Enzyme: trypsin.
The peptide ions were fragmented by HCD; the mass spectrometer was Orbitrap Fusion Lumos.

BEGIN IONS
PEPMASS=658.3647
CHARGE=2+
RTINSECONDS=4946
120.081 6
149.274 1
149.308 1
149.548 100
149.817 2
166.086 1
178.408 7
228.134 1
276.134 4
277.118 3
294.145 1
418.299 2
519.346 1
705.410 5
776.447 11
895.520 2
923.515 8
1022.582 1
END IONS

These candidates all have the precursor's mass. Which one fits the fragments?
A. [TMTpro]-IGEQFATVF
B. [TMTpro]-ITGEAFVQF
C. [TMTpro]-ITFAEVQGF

[TMTpro]-ITGEAFVQF, option B.

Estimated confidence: almost certain
Labelled peaks: {"imm F": 120.081, "y1": 166.086, "y2-H2O": 276.134, "y2-NH3": 277.118, "y2": 294.145, "b1": 418.299, "b2": 519.346, "b4": 705.410, "b5": 776.447, "a6": 895.520, "b6": 923.515, "b7": 1022.582}